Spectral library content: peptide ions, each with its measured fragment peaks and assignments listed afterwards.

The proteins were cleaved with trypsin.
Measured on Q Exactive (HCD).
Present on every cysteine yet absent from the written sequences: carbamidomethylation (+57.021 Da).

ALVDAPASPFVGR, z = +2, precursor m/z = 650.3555
96.778 8
101.071 10
102.055 9
110.072 9
120.081 50 imm(F)
127.086 12
129.102 24
136.076 42
141.102 7
143.118 21
147.112 9
155.081 23
157.133 36 a2+
169.097 9
171.113 10
173.092 8
175.119 25 y1+
185.128 60 b2+
187.071 7
187.144 9
191.118 13
197.128 9
200.139 14
201.123 10
204.134 7
211.144 11
215.138 9
217.117 8
219.112 12
228.134 8
229.117 8
231.097 74
235.144 14
258.108 15
286.138 10 internal VDA
288.119 27
353.219 7
357.176 13
368.158 7
371.192 20
399.226 9 b4+
415.728 16 y8++
482.719 10
483.223 11
544.254 60
545.243 12
575.331 10 y5+
580.347 7
616.342 11
632.348 8
662.362 10 y6+
733.397 7 y7+
794.451 18
812.341 10
830.450 100 y8+
835.405 14
844.336 7
901.489 20 y9+
913.471 22
923.574 8
1003.517 9
1016.516 35 y10+
1038.540 7
1115.566 10
Confidence: 0.99

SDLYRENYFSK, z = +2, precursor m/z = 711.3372
101.071 4
110.072 9
120.081 76 imm(F)
129.102 63 y1-H2O+
130.086 29 y1-NH3+
136.076 43 imm(Y)
143.117 4
147.113 61 y1+
157.061 7
159.112 4
173.129 4
175.119 14
185.164 10
187.107 9
199.108 7
203.066 10 b2+
215.138 7
216.134 24 y2-H2O+
234.145 100 y2+
244.093 6 internal EN
244.130 9
247.108 4
265.116 8
272.171 13
316.149 11 b3+
370.147 4
376.150 8
377.152 10
381.213 30 y3+
392.168 8
394.161 13
395.166 15
480.253 7
507.239 21
521.233 4 b8++
553.763 4 y8++
610.308 82 y9++
635.307 7 b5+
658.320 11 y5+
693.828 4
702.335 32 prec-H2O++
745.344 8
764.350 9 b6+
787.357 4 y6+
816.396 9
847.340 14
848.351 17
878.398 27 b7+
894.431 4
926.431 4 y7-NH3+
943.466 4 y7+
986.468 10
1013.457 15
1014.481 7
1041.464 60 b8+
1089.487 8 y8-NH3+
1106.508 9 y8+
1160.527 26 a9+
1188.529 61 b9+
1209.511 4
1247.567 7 a10+
1257.532 8 b10-H2O+
1275.556 29 b10+
1293.572 11
Confidence: 0.99

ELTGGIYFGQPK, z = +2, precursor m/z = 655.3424
96.772 5
101.071 7 imm(Q)
102.055 7 a1+
110.072 4
120.081 9 imm(F)
129.066 4
129.102 14 y1-H2O+
131.081 4 internal TG-CO
136.076 15 imm(Y)
141.066 4 internal TG-H2O
143.118 13
147.113 7 y1+
159.076 12 internal TG
175.118 7
187.144 6
197.128 17
200.139 6
201.122 6
205.064 5
215.139 100 a2+
216.098 16 internal TGG
219.079 4
225.123 15 b2-H2O+
226.154 10 y2-H2O+
228.133 5 internal GGI
243.133 30 b2+
244.165 62 y2+
283.144 4 internal YF-CO
298.176 5
301.187 15
304.131 8
308.159 8
311.138 4 internal YF
326.171 17 b3-H2O+
329.181 8 internal LTGG
337.186 6
339.165 3
344.180 4 b3+
354.214 4 y3-H2O+
355.196 5 y3-NH3+
365.182 10
383.192 12 b4-H2O+
385.186 4
412.215 7 y4-NH3+
422.202 15
429.245 26 y4+
440.213 31 b5-H2O+
458.224 6 b5+
496.220 7 internal YFGQ
507.291 3
525.304 9
543.314 4
553.297 10 b6-H2O+
576.313 38 y5+
716.355 4 b7-H2O+
723.344 5
739.375 85 y6+
797.357 3
824.390 4
852.457 14 y7+
894.535 9
909.481 27 y8+
966.503 47 y9+
1067.549 48 y10+
Confidence: 0.99